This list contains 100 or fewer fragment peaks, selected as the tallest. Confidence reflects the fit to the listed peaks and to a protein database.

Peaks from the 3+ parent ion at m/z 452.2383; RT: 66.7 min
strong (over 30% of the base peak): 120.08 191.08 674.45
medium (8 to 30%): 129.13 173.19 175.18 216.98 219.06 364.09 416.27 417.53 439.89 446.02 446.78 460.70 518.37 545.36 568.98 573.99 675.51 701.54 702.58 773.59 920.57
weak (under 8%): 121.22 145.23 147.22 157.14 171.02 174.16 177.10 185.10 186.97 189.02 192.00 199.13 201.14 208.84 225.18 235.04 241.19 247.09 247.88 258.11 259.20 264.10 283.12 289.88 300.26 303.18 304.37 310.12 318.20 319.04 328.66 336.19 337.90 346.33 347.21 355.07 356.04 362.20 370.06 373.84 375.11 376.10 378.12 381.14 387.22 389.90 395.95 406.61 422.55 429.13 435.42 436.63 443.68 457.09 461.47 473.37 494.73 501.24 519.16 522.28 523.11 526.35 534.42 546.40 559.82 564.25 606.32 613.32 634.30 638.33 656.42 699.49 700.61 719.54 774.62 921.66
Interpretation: AFTDFVEELKR
Match confidence: 99%
Other possibilities: none found
Modifications: none | Molecular formula: C62H95N15O19 | Monoisotopic mass: 1353.6929 Da | Precursor mass error: +0.2 ppm | Matched intensity: 44% | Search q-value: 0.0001 | Observed mass: 1353.693 Da | Residues the ladder does not order: A1-F2, L9-K10
Interpreted peaks: F immonium = 120.08 | y1 = 175.18 | a2 = 191.08 | b2-H2O = 201.14 | b2 = 219.06 | y3 = 416.27 | y7++ = 460.70 | y8++ = 518.37 | y4 = 545.36 | y4 isotope = 546.40 | y9++ = 568.98 | y5 = 674.45 | y5 isotope = 675.51 | y6 = 773.59 | y6 isotope = 774.62 | y7 = 920.57 | y7 isotope = 921.66

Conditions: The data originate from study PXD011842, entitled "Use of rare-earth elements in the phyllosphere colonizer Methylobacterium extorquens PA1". The specimen is from Methylorubrum extorquens PA1. Recorded for this sample: strain: PA1; material: bacterial cells; setting: in planta (Arabidopsis thaliana phyllosphere). Enzymatic digestion was performed using trypsin. Data were collected with HCD fragmentation on Orbitrap Fusion. Fragment tolerance: 0.5 m/z.